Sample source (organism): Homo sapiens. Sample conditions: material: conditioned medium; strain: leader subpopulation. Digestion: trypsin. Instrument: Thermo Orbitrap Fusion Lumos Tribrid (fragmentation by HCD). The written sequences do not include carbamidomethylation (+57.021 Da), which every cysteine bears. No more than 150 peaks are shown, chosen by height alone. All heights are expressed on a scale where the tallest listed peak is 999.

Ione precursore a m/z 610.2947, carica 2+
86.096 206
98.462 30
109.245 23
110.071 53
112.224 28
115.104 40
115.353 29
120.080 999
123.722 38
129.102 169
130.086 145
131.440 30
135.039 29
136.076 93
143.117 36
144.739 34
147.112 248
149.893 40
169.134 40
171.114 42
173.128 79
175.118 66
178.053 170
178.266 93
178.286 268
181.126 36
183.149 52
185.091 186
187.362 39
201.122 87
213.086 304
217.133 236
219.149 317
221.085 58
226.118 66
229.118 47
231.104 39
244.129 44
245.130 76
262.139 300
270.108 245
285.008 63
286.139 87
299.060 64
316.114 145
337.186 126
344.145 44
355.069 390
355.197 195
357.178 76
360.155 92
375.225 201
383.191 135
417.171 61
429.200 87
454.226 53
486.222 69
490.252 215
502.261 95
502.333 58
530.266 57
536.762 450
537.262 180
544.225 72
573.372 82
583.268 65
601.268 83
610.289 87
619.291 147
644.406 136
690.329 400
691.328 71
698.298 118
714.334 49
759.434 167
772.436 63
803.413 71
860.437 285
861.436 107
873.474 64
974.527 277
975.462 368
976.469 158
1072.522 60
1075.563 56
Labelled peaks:
86.096 → imm L/I
120.080 → imm F
129.102 → y1-H2O
130.086 → y1-NH3
143.117 → internal GL-CO
147.112 → y1
171.114 → internal GL
185.091 → internal PD-CO
201.122 → internal DI-CO
213.086 → internal PD
217.133 → a2
229.118 → internal DI
244.129 → y2-H2O
245.130 → b2
262.139 → y2
270.108 → internal PDG
286.139 → internal DGL
316.114 → internal AED
344.145 → internal DID
357.178 → internal DGLA
360.155 → b3
375.225 → y3
383.191 → internal PDGL
417.171 → b4
429.200 → internal LAED
490.252 → y4
530.266 → b5
536.762 → y10^2+
537.262 → y10^2+ 13C
619.291 → y5
690.329 → y6
691.328 → y6 13C
803.413 → y7
860.437 → y8
861.436 → y8 13C
975.462 → y9
976.469 → y9 13C
1072.522 → y10
Likeliest peptide: FPDGLAEDIDK
Assignment confidence: high
Modifications: none; Chemical formula: C54H82N12O20; Monoisotopic mass: 1218.5768 Da; Precursor mass error: -1.6 ppm; Intensity explained: 62%; Bond coverage: 10 of 10; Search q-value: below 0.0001; Protein's organism: Homo sapiens; Cleavage: one end was not made by the enzyme; Stretches of unproven order: none